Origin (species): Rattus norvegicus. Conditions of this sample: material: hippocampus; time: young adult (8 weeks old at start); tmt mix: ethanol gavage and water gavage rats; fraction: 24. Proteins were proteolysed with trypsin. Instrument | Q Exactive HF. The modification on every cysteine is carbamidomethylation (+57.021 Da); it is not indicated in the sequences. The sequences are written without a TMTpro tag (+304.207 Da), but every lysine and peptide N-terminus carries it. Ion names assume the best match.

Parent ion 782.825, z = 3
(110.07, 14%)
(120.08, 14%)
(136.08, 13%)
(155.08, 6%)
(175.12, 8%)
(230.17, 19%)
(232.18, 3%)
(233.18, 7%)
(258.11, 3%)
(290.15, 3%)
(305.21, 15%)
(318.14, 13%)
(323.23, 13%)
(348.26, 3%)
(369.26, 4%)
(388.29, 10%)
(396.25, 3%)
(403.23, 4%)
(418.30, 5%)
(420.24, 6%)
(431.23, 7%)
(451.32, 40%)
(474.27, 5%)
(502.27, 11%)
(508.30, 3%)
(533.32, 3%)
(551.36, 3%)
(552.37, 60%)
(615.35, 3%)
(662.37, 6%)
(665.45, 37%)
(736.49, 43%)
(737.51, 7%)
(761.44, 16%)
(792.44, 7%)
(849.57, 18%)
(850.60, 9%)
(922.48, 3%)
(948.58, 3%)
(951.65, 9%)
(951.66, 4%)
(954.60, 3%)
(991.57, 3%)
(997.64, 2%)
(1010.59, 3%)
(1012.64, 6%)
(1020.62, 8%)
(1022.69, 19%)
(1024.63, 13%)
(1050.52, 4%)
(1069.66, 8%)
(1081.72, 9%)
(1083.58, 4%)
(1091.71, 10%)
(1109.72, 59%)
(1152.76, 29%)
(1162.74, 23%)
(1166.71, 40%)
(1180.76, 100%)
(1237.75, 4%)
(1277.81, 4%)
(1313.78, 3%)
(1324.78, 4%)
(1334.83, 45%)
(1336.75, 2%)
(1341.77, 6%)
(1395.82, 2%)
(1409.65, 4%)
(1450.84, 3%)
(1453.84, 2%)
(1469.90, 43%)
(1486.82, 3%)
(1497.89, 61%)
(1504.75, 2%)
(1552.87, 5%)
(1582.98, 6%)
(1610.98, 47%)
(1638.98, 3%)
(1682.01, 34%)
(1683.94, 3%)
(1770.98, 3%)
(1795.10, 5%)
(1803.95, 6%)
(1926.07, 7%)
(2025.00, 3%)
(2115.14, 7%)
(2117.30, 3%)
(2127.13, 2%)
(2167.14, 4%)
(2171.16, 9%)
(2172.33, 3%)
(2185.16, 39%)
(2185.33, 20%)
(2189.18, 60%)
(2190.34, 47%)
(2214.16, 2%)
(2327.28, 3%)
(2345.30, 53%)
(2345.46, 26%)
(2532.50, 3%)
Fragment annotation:
m/z 451.32: y1 +K
m/z 552.37: y2 +T
m/z 665.45: y3 +I
m/z 736.49: y4 +A
m/z 849.57: y5 +L
m/z 1012.64: y6 +Y
m/z 1069.66: y7 +G
m/z 1166.71: y8 +P
m/z 1237.75: y9 +A
m/z 1324.78: y10 +S
m/z 1395.82: y11 +A
m/z 737.51: b1 +K
m/z 369.26: b1^2
m/z 850.60: b2 +L
m/z 951.65: b3 +T
m/z 1022.69: b4 +A
m/z 1109.72: b5 +S
m/z 1180.76: b6 +A
m/z 1277.81: b7 +P
m/z 1334.83: b8 +G
m/z 1497.89: b9 +Y
m/z 1610.98: b10 +L
m/z 1682.01: b11 +A
m/z 1795.10: b12 +I
m/z 948.58: b13^2 +T
m/z 1091.71: b5-18
m/z 1162.74: b6-18
m/z 1081.72: a5
m/z 1152.76: a6
m/z 1469.90: a9
m/z 1582.98: a10
m/z 155.08: int PG
m/z 318.14: int PGY
m/z 431.23: int PGYL
m/z 502.27: int PGYLA
m/z 615.35: int PGYLAI
m/z 136.08: immonium Y
m/z 305.21: whole tag
Candidate sequences:
  KLTASAPGYLAITK - firm
PTMs: only the fixed ones | Formula: C90[13C]21H187N19[15N]6O28 | Theoretical neutral mass: 2345.4504 Da | Bond coverage: 13 of 13 | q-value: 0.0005 | Protein match: Carboxypeptidase E (Cpe, P15087) | Species: Rattus norvegicus | Neutral mass: 2345.453 Da | Cleavage: one end was not made by the enzyme | Order not shown by the fragments: none